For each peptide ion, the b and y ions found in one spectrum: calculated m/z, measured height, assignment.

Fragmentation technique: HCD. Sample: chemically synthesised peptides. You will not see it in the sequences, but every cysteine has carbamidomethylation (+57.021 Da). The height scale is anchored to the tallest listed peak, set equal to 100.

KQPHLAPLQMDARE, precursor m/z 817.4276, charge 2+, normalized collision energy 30
148.0604	3 "y(1)";
257.1608	10 "b(2)";
375.1987	56 "y(3)";
490.2256	3 "y(4)";
491.2725	6 "b(4)";
604.3566	13 "b(5)";
621.2661	3 "y(5)";
640.8244	26 "y(11)^2+";
675.3937	16 "b(6)";
689.3508	100 "y(12)^2+";
743.9010	4 "b(13)^2+";
749.3246	3 "y(6)";
753.3801	11 "y(13)^2+";
862.4088	3 "y(7)";
959.4615	80 "y(8)";
1030.4987	63 "y(9)";
1143.5826	41 "y(10)";
1259.6565	7 "b(11)";
1280.6416	7 "y(11)";
1377.6943	26 "y(12)"

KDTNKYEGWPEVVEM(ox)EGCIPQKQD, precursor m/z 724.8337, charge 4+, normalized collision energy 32
134.0448	10 "y(1)";
244.1292	5 "b(2)";
262.1034	13 "y(2)";
308.1585	72 "y(5)^2+";
345.1768	2 "b(3)";
364.7005	3 "y(6)^2+";
375.6927	1 "b(6)^2+";
390.1983	36 "y(3)";
440.2140	1 "b(7)^2+";
459.2198	1 "b(4)";
518.2569	7 "y(4)";
559.2703	1 "b(14)^3+";
561.7643	10 "b(9)^2+";
587.3148	5 "b(5)";
608.2820	2 "b(15)^3+";
610.2908	3 "b(10)^2+";
615.3097	100 "y(5)";
674.8120	23 "b(11)^2+";
724.3463	55 "b(12)^2+";
728.3937	9 "y(6)";
750.3781	3 "b(6)";
773.8804	25 "b(13)^2+";
813.3716	2 "y(20)^3+";
838.4017	20 "b(14)^2+";
879.4207	5 "b(7)";
888.4244	4 "y(7)";
911.9194	8 "b(15)^2+";
936.4421	3 "b(8)";
945.4459	6 "y(8)";
976.4407	5 "b(16)^2+";
1004.9515	4 "b(17)^2+";
1074.4884	2 "y(9)";
1084.9668	4 "b(18)^2+";
1122.5215	17 "b(9)"

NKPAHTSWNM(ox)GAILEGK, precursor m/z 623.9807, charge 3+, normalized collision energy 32
147.1128	35 "y(1)";
204.1343	100 "y(2)";
243.1452	27 "b(2)";
274.6506	10 "b(5)^2+";
325.1745	7 "b(6)^2+";
333.1768	44 "y(3)";
368.6905	4 "b(7)^2+";
411.2350	5 "b(4)";
417.7231	3 "y(8)^2+";
446.2609	67 "y(4)";
461.7301	7 "b(8)^2+";
474.7446	7 "y(9)^2+";
518.7516	17 "b(9)^2+";
548.2939	14 "b(5)";
559.3450	30 "y(5)";
567.7842	6 "y(10)^2+";
592.2693	9 "b(10)^2+";
611.3002	3 "y(11)^2+";
620.7800	7 "b(11)^2+";
630.3821	12 "y(6)";
649.3416	9 "b(6)";
656.2986	21 "b(12)^2+";
687.4036	58 "y(7)";
712.8406	12 "b(13)^2+";
730.3536	19 "y(13)^2+";
736.3737	25 "b(7)";
765.8721	4 "y(14)^2+";
769.3826	3 "b(14)^2+";
814.3985	65 "y(15)^2+";
833.9039	2 "b(15)^2+";
834.4390	20 "y(8)";
922.4530	5 "b(8)";
948.4819	19 "y(9)";
1036.4958	5 "b(9)";
1134.5612	8 "y(10)";
1183.5312	6 "b(10)";
1221.5933	13 "y(11)";
1322.6409	10 "y(12)"

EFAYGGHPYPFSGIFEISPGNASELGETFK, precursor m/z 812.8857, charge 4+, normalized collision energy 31
147.1128	17 "y(1)";
277.1183	100 "b(2)";
294.1812	7 "y(2)";
348.1554	13 "b(3)";
395.2289	5 "y(3)";
581.2930	11 "y(5)";
625.3066	20 "y(12)^2+";
668.8226	8 "y(13)^2+";
677.2986	3 "b(12)^2+";
694.3770	5 "y(6)";
705.8093	21 "b(13)^2+";
762.3513	28 "b(14)^2+";
835.8856	5 "b(15)^2+";
900.4069	11 "b(16)^2+";
910.4517	14 "y(8)";
981.4888	3 "y(9)";
1022.4366	9 "b(9)";
1077.5020	22 "b(20)^2+";
1095.5317	4 "y(10)";
1134.5234	39 "b(21)^2+";
1152.5531	6 "y(11)";
1249.6060	31 "y(12)";
1266.5579	5 "b(11)";
1336.6379	12 "y(13)";
1410.6113	32 "b(13)";
1523.6954	25 "b(14)"

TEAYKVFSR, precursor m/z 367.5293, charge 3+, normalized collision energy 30
175.1190	14 "y(1)";
231.0975	19 "b(2)";
262.1510	15 "y(2)";
302.1347	6 "b(3)";
318.6950	20 "y(5)^2+";
400.2267	10 "y(6)^2+";
409.2194	71 "y(3)";
435.7452	12 "y(7)^2+";
500.2665	5 "y(8)^2+";
508.2878	100 "y(4)";
636.3828	54 "y(5)";
799.4461	12 "y(6)"

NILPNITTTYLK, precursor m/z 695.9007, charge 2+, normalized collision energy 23
228.1343	65 "b(2)";
341.2183	47 "b(3)";
525.7951	28 "y(9)^2+";
582.3372	35 "y(10)^2+";
625.3555	1 "y(5)";
665.3981	1 "b(6)";
726.4033	5 "y(6)";
839.4873	2 "y(7)";
953.5302	2 "y(8)";
1050.5830	100 "y(9)";
1163.6670	24 "y(10)"

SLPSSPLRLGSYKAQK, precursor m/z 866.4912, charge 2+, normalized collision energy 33
147.1128	11 "y(1)";
201.1234	13 "b(2)";
275.1714	16 "y(2)";
298.1761	4 "b(3)";
346.2085	33 "y(3)";
472.2402	4 "b(5)";
474.3035	8 "y(4)";
629.8431	13 "b(12)^2+";
630.8748	6 "y(11)^2+";
637.3668	2 "y(5)";
674.3908	5 "y(12)^2+";
693.8906	19 "b(13)^2+";
717.9068	1 "y(13)^2+";
729.4092	14 "b(14)^2+";
766.4332	100 "y(14)^2+";
781.4203	4 "y(7)";
793.4385	11 "b(15)^2+";
822.9752	5 "y(15)^2+";
838.4781	4 "b(8)";
894.5043	1 "y(8)";
951.5622	2 "b(9)";
1008.5837	1 "b(10)";
1050.6055	2 "y(9)";
1258.6790	9 "b(12)";
1260.7423	12 "y(11)";
1347.7743	2 "y(12)";
1386.7739	20 "b(13)";
1434.8064	4 "y(13)";
1457.8110	9 "b(14)";
1531.8591	14 "y(14)"